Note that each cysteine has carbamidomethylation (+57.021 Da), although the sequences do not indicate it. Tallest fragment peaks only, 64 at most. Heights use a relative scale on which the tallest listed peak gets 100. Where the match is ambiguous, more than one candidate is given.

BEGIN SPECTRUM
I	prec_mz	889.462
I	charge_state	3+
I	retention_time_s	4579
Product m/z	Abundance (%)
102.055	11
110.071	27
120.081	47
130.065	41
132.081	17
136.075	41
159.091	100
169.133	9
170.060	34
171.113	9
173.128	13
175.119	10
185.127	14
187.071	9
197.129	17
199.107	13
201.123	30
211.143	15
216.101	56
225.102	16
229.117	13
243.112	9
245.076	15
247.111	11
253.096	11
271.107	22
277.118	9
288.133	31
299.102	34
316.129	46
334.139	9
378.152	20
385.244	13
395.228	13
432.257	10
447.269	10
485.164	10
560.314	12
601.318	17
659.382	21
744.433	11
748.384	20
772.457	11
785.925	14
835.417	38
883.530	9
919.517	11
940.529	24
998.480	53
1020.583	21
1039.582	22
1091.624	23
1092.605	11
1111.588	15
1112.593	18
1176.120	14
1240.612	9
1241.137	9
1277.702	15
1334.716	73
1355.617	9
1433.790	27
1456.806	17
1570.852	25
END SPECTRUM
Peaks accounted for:
| m/z | ion |
|---|---|
| 175.119 | y1 +R |
| 432.257 | y4 +SLG |
| 560.314 | y5 +Q |
| 659.382 | y6 +V |
| 772.457 | y7 +L |
| 1020.583 | y9 +TF |
| 1091.624 | y10 +A |
| 1277.702 | y11 +W |
| 1334.716 | y12 +G |
| 1433.790 | y13 +V |
| 1570.852 | y14 +H |
| 785.925 | y14^2+ |
| 940.529 | y17^2+ +PVL |
| 1039.582 | y19^2+ +PT |
| 1111.588 | y21^2+ +GS |
| 1176.120 | y22^2+ +E |
| 316.129 | b2 +WE |
| 288.133 | a2 |
| 169.133 | internal PV-CO |
| 171.113 | internal LG |
| 173.128 | internal SL-CO |
| 187.071 | internal EG |
| 197.129 | internal PV |
| 199.107 | internal PT |
| 201.123 | internal SL |
| 395.228 | internal PTPV |
| 447.269 | internal PVLH |
| 102.055 | imm(E) |
| 110.071 | imm(H) |
| 120.081 | imm(F) |
| 159.091 | imm(W) |
Assignment: WEEGSPTPVLHVGWATFLVQSLGR 0.99
Chemical formula: C124H184N32O34
Theoretical neutral mass: 2665.3653 Da
Matched intensity: 53%
Protein: Menin (MEN1, O00255)
Residues the ladder does not order: W1-E2, G4-S5, P6-T7, P8-L10, T16-F17, S21-G23

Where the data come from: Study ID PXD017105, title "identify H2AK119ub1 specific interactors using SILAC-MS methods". This sample is of Homo sapiens origin. Conditions of this sample: strain: HEK293T; material: nuclear extract pull-down; extract: mononucleosome pull-down, in-gel digest; bait: H2AK119ub1 mononucleosome and unmodified H2A mononucleosome mixed. The peptides result from digestion with trypsin. Mass spectrometer: Q Exactive. Fragmentation method: HCD.